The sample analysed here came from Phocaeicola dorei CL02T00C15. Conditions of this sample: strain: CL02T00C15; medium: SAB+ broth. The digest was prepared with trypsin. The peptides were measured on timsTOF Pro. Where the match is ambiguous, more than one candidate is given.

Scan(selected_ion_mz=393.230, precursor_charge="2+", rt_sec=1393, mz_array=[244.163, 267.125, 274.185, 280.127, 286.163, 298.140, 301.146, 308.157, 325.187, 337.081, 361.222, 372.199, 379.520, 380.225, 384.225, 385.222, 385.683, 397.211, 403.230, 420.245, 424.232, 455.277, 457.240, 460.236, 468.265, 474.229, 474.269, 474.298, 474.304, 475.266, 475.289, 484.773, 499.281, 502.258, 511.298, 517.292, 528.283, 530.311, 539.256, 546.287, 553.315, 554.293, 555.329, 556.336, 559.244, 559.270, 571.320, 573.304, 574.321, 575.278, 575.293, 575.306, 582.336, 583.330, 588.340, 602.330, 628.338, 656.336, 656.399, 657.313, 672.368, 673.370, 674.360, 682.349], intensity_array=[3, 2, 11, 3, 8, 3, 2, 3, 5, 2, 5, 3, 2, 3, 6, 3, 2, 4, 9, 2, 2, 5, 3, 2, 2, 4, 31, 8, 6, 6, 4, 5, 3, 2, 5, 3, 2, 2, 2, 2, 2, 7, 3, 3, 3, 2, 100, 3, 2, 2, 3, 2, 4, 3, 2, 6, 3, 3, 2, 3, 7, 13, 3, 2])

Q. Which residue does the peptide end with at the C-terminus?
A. R (arginine).

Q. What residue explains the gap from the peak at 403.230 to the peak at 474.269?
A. A gap of 71.039 fits alanine (A), residue mass 71.037.

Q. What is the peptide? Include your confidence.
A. ITPAEVR
P(correct): 99%

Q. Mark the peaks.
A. 274.185 = y_2 | 280.127 = internal PAE-H2O | 286.163 = y_5++ | 298.140 = internal PAE | 384.225 = prec-H2O++ | 385.222 = y_3-H2O | 403.230 = y_3 | 457.240 = y_4-NH3 | 474.269 = y_4 | 553.315 = y_5-H2O | 554.293 = y_5-NH3 | 571.320 = y_5 | 672.368 = y_6

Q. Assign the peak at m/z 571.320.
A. m/z 571.320 represents y_5, namely the last 5 residues (PAEVR), charge 1+.

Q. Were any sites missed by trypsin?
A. No.

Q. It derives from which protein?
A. Peptidylprolyl isomerase (CE91St7_05390, A0AA37KBR4), residues 153 to 159 (other genes whose proteins hold it: 2).

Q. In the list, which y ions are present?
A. y2, y3, y4, y5 and y6.